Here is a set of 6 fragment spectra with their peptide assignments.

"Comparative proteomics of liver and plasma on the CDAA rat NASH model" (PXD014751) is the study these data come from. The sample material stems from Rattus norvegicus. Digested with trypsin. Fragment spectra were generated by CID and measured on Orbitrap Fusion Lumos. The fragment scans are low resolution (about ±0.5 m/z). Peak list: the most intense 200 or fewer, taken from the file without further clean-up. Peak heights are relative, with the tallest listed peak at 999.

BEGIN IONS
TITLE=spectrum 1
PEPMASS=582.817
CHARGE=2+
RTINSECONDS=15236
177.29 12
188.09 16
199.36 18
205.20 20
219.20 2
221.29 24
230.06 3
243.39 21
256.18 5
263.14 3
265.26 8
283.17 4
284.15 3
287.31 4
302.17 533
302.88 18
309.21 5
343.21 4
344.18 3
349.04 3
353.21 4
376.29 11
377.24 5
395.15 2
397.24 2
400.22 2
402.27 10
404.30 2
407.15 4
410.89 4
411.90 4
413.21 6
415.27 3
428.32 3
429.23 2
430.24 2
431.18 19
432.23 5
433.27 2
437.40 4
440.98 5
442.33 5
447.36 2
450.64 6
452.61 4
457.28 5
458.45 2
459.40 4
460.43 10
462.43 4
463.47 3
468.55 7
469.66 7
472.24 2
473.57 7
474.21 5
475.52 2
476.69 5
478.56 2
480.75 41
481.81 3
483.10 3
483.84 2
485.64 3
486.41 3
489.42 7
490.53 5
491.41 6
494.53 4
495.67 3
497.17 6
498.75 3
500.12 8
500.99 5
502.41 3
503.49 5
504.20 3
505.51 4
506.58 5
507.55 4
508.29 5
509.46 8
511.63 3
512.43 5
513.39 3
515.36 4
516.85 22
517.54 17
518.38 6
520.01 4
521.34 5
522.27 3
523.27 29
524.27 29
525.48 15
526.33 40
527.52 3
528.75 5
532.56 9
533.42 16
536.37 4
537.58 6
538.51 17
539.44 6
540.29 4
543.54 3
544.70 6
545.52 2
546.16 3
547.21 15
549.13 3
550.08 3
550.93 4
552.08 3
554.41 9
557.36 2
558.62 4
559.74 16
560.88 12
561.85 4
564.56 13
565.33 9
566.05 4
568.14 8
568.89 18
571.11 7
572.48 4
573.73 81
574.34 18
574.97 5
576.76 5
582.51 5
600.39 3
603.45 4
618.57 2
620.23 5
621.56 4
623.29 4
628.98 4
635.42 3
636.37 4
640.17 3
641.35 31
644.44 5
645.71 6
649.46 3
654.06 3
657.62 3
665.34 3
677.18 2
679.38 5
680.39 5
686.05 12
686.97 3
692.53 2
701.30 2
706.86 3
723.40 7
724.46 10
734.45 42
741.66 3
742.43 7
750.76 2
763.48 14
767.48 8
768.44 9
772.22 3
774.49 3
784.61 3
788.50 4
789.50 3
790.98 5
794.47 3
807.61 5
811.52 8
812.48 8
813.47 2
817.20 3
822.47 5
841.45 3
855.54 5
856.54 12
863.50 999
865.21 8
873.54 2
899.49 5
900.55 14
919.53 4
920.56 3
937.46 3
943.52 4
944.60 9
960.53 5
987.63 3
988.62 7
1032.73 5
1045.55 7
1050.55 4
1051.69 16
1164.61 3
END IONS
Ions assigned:
302.17  y2
641.35  y5
524.27  b2
734.45  b4
863.50  b5
526.33  y4-H2O
573.73  parent-H2O++
527.52  y4-H2O iso1
Interpretation: [+229.1629]-FFPLEPW, good, 95%
Explained intensity: 59%
Order taken from the database: F1-F2, P3-L4, P6-W7

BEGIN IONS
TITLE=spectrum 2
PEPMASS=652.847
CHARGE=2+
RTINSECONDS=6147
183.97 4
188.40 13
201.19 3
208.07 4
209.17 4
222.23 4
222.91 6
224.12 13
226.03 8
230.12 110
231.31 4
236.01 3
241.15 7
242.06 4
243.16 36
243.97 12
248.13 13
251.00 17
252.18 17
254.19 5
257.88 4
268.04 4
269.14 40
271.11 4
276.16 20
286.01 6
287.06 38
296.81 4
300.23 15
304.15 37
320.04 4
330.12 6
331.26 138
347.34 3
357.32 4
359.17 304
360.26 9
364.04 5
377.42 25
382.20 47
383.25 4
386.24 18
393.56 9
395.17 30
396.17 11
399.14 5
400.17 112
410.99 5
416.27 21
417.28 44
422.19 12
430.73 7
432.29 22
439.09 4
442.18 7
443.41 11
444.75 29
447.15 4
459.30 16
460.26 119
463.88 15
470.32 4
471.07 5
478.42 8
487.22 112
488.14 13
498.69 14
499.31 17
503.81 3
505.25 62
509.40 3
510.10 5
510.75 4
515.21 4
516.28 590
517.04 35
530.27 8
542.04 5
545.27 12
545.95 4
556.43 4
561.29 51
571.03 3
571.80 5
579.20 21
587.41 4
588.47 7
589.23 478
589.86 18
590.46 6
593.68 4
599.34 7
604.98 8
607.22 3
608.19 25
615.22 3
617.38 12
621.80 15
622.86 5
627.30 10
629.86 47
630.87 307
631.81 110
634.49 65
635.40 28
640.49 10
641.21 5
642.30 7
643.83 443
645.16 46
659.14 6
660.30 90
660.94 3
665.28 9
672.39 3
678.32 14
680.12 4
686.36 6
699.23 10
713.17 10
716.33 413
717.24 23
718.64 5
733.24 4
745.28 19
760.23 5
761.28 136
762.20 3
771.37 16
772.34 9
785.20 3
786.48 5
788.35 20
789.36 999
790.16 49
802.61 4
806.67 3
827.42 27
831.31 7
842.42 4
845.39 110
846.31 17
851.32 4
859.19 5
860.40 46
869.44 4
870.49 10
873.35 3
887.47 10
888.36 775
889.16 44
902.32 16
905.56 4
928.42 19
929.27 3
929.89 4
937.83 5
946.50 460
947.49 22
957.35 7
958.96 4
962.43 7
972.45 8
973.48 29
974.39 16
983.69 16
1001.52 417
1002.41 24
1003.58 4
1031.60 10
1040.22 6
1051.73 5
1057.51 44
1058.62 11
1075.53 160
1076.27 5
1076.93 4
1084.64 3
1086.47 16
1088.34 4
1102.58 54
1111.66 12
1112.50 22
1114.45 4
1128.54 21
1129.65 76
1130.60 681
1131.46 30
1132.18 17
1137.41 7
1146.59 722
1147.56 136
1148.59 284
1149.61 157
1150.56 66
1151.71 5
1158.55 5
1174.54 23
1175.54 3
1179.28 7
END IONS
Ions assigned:
304.15  y2
417.28  y3
516.28  y4
716.33  y6
845.39  y7
946.50  y8
359.17  b1
460.26  b2
589.23  b3
660.30  b4
789.36  b5
888.36  b6
1001.52  b7
1130.60  b8
287.06  y2-NH3
400.17  y3-NH3
827.42  y7-H2O
1112.50  b8-H2O
331.26  a1
432.29  a2
561.29  a3
761.28  a5
860.40  a6
973.48  a7
1102.58  a8
643.83  parent-H2O++
360.26  b1 iso1
717.24  y6 iso1
790.16  b5 iso1
846.31  y7 iso1
947.49  y8 iso1
1002.41  b7 iso1
1131.46  b8 iso1
Interpretation: [+229.1629]-ETEAEVLER, firm, 99%
Explained intensity: 63%
Order taken from the database: none

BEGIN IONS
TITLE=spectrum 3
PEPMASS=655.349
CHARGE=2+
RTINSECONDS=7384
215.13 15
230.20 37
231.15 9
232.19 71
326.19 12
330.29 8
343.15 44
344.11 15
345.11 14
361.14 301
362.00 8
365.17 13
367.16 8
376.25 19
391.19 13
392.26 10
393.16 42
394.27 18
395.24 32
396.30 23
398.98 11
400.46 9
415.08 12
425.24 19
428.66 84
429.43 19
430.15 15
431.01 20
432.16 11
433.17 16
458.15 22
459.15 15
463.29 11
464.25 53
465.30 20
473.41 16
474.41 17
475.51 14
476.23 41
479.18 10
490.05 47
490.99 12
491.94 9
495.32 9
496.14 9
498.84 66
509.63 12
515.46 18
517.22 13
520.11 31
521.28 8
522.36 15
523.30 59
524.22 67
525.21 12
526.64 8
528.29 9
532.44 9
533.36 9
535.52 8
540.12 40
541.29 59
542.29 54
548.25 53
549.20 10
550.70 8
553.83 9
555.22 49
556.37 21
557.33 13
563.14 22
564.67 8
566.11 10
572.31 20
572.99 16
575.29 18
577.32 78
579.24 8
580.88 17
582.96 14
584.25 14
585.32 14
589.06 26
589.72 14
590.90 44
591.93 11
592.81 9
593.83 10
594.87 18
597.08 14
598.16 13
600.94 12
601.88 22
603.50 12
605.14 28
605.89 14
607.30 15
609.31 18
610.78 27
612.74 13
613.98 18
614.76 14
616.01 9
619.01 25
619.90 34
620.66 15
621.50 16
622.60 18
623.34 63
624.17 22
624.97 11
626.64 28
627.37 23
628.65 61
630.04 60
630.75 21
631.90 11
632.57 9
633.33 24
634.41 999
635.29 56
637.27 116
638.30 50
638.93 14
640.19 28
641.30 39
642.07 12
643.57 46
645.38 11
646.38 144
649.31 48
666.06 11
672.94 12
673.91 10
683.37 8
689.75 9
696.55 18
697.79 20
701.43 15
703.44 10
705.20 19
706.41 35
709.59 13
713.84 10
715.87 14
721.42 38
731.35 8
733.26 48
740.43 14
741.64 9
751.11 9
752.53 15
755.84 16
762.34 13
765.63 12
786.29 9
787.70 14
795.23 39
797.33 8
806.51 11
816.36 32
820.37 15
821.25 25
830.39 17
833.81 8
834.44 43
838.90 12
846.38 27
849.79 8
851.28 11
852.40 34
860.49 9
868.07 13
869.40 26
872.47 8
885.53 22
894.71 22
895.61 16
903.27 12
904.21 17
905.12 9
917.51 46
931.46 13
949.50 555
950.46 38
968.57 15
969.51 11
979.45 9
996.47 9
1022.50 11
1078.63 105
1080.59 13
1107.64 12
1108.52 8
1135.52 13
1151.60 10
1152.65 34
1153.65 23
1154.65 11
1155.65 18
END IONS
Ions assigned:
232.19  y2
361.14  y3
476.23  y4
733.26  y7
846.38  y8
917.51  y9
393.16  b1
464.25  b2
577.32  b3
634.41  b4
721.42  b5
834.44  b6
949.50  b7
1078.63  b8
343.15  y3-H2O
458.15  y4-H2O
816.36  b6-H2O
646.38  parent-H2O++
362.00  y3 iso1
465.30  b2 iso1
635.29  b4 iso1
950.46  b7 iso1
Interpretation: [+229.1629]-YAIGSLN[+0.9840]EGR, firm, 99%
Explained intensity: 45%
Order taken from the database: G9-R10

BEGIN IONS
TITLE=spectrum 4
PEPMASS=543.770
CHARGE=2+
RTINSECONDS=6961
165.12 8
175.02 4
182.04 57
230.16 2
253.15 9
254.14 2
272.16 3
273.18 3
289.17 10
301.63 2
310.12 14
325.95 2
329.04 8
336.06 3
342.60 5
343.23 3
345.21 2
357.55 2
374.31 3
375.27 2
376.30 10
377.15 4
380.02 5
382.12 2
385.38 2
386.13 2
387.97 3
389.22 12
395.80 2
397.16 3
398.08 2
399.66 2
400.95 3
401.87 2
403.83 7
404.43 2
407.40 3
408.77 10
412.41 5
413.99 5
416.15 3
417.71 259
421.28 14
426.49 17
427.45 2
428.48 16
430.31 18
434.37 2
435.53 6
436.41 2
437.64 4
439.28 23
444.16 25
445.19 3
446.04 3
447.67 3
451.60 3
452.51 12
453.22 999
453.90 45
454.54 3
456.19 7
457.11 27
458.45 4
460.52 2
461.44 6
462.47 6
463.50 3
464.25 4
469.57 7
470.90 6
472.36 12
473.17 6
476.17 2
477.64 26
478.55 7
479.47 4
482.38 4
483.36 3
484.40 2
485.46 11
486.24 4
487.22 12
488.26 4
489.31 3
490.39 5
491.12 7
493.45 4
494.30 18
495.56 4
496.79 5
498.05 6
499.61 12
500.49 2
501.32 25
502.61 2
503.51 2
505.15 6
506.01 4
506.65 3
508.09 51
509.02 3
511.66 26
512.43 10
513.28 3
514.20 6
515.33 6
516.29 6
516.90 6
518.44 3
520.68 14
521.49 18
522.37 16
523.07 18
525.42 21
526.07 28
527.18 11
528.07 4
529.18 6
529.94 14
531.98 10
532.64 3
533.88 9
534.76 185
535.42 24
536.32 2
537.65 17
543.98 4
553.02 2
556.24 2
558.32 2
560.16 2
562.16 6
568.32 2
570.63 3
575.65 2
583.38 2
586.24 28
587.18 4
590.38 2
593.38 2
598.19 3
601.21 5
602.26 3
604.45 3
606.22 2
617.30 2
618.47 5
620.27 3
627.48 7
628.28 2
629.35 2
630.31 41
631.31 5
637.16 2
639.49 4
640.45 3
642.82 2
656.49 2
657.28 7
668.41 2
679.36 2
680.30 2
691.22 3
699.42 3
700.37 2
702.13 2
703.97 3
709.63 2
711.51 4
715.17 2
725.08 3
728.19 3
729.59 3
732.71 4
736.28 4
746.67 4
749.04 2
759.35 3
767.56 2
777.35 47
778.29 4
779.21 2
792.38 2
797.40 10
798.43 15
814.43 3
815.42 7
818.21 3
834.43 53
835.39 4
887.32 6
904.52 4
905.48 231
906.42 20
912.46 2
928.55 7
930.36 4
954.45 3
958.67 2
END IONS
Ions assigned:
182.04  y1
457.11  y4
586.24  y5
501.32  b3
630.31  b4
777.35  b5
834.43  b6
905.48  b7
534.76  parent-H2O++
587.18  y5 iso1
631.31  b4 iso1
778.29  b5 iso1
835.39  b6 iso1
906.42  b7 iso1
Interpretation: [+229.1629]-SIAEM[+15.9949]GAY, firm, 99%
Explained intensity: 23%
Order taken from the database: S1-A3

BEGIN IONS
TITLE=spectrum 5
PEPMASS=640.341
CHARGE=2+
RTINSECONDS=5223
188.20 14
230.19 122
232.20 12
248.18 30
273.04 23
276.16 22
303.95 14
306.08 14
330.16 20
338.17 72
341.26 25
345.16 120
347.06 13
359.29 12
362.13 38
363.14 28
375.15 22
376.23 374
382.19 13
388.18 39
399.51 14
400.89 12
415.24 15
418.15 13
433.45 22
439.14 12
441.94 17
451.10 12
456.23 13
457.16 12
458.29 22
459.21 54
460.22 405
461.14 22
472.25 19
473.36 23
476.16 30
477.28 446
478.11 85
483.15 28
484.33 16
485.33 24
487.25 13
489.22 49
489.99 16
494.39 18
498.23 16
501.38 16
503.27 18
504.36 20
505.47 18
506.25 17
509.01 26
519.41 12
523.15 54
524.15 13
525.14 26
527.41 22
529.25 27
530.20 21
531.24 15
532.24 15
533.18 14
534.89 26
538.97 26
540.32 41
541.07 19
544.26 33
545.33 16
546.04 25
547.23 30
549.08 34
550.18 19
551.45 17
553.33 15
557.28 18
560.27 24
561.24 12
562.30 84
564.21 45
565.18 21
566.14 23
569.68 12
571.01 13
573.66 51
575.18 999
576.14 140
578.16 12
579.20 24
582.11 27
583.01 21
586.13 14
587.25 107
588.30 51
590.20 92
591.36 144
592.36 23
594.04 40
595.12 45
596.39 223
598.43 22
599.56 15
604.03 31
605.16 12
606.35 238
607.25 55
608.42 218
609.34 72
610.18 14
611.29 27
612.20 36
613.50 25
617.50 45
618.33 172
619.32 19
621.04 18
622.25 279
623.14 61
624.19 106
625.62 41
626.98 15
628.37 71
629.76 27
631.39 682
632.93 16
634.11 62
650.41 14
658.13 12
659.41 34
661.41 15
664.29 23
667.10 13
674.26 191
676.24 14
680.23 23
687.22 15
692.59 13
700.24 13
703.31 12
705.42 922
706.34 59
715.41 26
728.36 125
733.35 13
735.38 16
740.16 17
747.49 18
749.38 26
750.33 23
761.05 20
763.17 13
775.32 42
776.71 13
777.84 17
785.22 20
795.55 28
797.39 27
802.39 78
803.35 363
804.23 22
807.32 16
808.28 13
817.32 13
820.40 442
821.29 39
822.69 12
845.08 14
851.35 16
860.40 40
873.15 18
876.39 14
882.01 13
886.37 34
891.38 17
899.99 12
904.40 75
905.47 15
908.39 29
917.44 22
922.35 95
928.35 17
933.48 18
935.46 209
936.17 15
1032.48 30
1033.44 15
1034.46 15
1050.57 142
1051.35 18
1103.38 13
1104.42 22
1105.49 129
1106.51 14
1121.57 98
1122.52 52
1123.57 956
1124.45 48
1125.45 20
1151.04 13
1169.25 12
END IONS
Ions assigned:
376.23  y1
477.28  y2
606.35  y3
705.42  y4
820.40  y5
935.46  y6
345.16  b1
460.22  b2
575.18  b3
674.26  b4
803.35  b5
904.40  b6
802.39  y5-H2O
917.44  y6-H2O
785.22  b5-H2O
886.37  b6-H2O
547.23  a3
631.39  parent-H2O++
461.14  b2 iso1
478.11  y2 iso1
576.14  b3 iso1
607.25  y3 iso1
706.34  y4 iso1
804.23  b5 iso1
821.29  y5 iso1
905.47  b6 iso1
Interpretation: [+229.1629]-DDDVETK[+229.1629], firm, 99%
Explained intensity: 48%
Order taken from the database: none

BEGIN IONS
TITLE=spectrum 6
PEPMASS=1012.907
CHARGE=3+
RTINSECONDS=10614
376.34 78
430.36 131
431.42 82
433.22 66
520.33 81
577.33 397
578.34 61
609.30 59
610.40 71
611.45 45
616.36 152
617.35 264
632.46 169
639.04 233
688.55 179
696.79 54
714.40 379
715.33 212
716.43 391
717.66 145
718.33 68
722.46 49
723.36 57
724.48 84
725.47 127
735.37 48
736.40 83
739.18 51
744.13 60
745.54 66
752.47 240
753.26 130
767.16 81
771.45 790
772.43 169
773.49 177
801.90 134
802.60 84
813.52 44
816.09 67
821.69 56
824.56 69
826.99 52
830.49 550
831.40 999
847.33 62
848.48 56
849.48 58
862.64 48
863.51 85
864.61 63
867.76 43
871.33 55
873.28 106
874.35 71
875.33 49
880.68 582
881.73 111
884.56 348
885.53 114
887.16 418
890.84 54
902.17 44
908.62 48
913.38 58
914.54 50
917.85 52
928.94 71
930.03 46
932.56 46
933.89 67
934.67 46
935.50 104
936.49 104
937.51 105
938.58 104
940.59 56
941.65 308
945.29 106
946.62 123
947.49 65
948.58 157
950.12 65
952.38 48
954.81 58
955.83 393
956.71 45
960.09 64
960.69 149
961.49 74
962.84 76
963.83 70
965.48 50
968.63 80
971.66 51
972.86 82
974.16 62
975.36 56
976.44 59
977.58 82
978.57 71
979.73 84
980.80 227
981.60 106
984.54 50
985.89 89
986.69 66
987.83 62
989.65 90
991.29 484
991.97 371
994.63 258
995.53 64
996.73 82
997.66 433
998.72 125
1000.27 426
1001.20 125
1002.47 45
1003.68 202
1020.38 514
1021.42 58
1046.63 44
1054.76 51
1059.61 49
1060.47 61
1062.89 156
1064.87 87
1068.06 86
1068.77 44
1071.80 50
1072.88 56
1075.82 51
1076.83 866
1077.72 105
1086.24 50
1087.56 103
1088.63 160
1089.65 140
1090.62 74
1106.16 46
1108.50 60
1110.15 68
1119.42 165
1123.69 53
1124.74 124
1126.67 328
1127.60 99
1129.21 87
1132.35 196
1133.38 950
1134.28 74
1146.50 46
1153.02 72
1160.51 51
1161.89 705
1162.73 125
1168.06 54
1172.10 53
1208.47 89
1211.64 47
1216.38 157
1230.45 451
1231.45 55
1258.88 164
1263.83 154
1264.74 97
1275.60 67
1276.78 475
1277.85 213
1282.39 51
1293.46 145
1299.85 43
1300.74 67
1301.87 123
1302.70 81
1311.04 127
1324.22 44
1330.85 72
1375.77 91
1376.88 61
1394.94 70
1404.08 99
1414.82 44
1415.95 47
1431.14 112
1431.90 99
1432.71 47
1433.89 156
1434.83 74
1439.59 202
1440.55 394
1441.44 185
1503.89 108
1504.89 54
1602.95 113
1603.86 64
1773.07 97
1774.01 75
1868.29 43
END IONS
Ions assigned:
376.34  y1
433.22  y2
520.33  y3
577.33  y4
714.40  y5
771.45  y6
884.56  y7
997.66  y8
1126.67  y9
1263.83  y10
632.46  y10++
1433.89  y12
767.16  y13++
831.40  y14++
880.68  y15++
736.40  y19+++
1132.35  y20++
1311.04  y21++
773.49  b2
1276.78  b7
639.04  b7++
1375.77  b8
688.55  b8++
1503.89  b9
752.47  b9++
1602.95  b10
801.90  b10++
1773.07  b12
887.16  b12++
955.83  b13++
1020.38  b14++
1076.83  b15++
1133.38  b16++
1161.89  b17++
1230.45  b18++
1258.88  b19++
1330.85  b21++
813.52  b3-NH3
946.62  b13-H2O++
1293.46  b20-H2O++
745.54  a2
802.60  a3
830.49  b11++ or b3
578.34  y4 iso1
715.33  y5 iso1
772.43  y6 iso1
885.53  y7 iso1
998.72  y8 iso1
1127.60  y9 iso1
1264.74  y10 iso1
1277.85  b7 iso1
1434.83  y12 iso1
1504.89  b9 iso1
1603.86  b10 iso1
1774.01  b12 iso1
Interpretation: [+229.1629]-WK[+229.1629]GPSFDVQVGLHELLGHGSGK[+229.1629] picked at isotope +1, firm, 99%
Explained intensity: 51%
Order taken from the database: P4-D7, G11-L12